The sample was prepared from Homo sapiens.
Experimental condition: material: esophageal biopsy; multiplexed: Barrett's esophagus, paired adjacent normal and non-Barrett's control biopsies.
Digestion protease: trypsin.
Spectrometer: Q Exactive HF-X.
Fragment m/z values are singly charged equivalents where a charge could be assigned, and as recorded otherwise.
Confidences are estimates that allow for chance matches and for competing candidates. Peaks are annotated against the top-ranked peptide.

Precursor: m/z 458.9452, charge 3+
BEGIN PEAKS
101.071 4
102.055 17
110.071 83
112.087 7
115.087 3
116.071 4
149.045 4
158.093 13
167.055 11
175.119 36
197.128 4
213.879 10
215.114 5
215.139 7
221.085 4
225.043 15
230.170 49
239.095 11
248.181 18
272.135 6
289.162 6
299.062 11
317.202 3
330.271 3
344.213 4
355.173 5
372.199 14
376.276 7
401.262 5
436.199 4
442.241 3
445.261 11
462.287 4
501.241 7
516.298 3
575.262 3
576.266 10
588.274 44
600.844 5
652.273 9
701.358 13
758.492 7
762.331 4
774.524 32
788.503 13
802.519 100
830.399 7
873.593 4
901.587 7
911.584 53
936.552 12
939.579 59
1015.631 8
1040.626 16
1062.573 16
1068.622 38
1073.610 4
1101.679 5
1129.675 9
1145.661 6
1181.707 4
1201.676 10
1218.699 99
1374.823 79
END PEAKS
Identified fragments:
112.087	Imm-R-NH3
158.093	y1-NH3
175.119	y1
230.170	whole tag
317.202	b1
788.503	b3
873.593	a4
901.587	b4
1015.631	b5
1101.679	a6
1129.675	b6
1374.823	precursor
Sequence: (+229.16)-SNK(+229.16)LNNAR (high, 90%)
Modified residues: a TMT 6/10/11-plex tag on the N-terminus and a TMT 6/10/11-plex tag on K3
Molecular formula: C52[13C]8H105N17[15N]2O17
Calculated monoisotopic mass: 1373.8145 Da
Bonds covered: 6 of 7
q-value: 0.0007
Protein: Choline transporter-like protein 3 (SLC44A3, Q8N4M1)
Residues: 625-632
Measured neutral mass: 1373.814 Da
Residues whose order the peaks leave open: N2-K3